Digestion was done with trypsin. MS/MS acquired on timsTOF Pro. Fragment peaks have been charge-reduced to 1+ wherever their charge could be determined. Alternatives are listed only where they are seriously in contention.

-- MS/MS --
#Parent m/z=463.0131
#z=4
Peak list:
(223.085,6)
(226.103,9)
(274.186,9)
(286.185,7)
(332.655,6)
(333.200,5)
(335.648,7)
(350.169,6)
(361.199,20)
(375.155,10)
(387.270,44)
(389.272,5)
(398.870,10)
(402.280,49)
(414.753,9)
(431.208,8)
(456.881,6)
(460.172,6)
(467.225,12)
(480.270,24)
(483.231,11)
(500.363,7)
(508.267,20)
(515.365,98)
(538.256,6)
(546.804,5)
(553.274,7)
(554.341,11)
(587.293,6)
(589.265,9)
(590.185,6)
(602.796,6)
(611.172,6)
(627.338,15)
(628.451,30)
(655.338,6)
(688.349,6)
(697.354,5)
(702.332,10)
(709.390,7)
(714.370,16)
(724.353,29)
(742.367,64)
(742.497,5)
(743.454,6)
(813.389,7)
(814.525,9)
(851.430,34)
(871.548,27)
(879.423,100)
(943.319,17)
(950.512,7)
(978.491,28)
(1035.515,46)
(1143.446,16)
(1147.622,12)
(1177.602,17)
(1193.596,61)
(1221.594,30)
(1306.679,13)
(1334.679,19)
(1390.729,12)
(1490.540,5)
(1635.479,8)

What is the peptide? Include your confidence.
1. RGFFFSHVGWLLVRK | secure

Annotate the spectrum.
mz,ion
286.185,y2-NH3
333.200,a3
361.199,b3
402.280,y3
431.208,b7-H2O^2+
480.270,a4
508.267,b4
515.365,y4
554.341,y9^2+
602.796,b10-NH3^2+
627.338,a5
628.451,y5
655.338,b5
714.370,a6
724.353,b6-H2O
742.367,b6
814.525,y6
851.430,a7
871.548,y7
879.423,b7
978.491,b8
1035.515,b9
1193.596,a10
1221.594,b10
1306.679,a11
1334.679,b11